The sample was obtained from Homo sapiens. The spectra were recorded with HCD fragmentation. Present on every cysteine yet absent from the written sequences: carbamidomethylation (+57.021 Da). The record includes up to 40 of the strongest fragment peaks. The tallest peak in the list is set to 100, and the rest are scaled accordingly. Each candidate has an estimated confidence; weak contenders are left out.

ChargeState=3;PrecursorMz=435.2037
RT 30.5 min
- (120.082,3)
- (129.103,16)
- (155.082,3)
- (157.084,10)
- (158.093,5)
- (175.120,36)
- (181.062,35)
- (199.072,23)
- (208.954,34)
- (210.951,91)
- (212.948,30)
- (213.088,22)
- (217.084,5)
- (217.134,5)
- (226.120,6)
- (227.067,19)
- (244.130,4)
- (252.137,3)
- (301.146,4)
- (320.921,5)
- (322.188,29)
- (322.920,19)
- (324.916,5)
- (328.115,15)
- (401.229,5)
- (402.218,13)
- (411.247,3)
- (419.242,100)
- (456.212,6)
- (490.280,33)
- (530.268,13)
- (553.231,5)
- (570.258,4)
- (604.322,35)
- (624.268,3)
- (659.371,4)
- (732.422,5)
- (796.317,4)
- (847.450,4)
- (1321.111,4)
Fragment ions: 120.082 = F immonium | 158.093 = y1-NH3 | 175.120 = y1 | 213.088 = internal-DP | 217.084 = a2 | 227.067 = b2-H2O | 244.130 = internal-DK | 322.188 = y2 | 328.115 = internal-DPD | 401.229 = y3-H2O | 402.218 = y3-NH3 | 419.242 = y3 | 456.212 = internal-PDDK | 490.280 = y4 | 530.268 = y9^2+ | 570.258 = internal-PDDKN | 604.322 = y5 | 732.422 = y6 | 796.317 = b7-H2O | 847.450 = y7
Candidate: EDPDDKNAPFR - 0.99
Molecular formula: C55H82N16O21
Organism: Homo sapiens